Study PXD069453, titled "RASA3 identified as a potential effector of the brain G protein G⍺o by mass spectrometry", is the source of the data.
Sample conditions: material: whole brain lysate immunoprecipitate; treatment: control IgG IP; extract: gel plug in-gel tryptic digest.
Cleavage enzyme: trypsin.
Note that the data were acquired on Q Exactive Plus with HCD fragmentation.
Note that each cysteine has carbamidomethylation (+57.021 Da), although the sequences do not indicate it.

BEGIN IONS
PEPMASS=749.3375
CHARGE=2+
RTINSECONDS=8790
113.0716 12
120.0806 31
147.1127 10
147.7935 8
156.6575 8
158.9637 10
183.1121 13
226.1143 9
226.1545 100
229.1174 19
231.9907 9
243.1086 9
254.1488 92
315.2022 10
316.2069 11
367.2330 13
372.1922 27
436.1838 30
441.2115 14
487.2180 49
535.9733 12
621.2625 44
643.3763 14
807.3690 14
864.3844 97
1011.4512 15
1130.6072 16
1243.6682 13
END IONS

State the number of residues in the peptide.
The peptide has 13 residues.

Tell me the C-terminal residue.
K (lysine).

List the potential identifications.
#1 [Gln->pyro-Glu]-QFLDFGSVNACEK | very strong

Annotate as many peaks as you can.
120.0806 [imm F], 147.1127 [y1], 229.1174 [internal LD], 372.1922 [b3], 436.1838 [y3], 487.2180 [b4], 621.2625 [y5], 807.3690 [y7], 864.3844 [y8], 1011.4512 [y9]

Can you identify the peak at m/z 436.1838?
The ion y3 accounts for m/z 436.1838: the last 3 residues (CEK), charge 1+.

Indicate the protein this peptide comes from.
[Pyruvate dehydrogenase (acetyl-transferring)] kinase isozyme 1, mitochondrial (Pdk1, Q8BFP9), residues 61 to 73.

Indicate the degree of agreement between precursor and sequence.
That is an error of -0.1 ppm, since the calculated m/z is 749.3376.

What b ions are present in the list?
b3 and b4.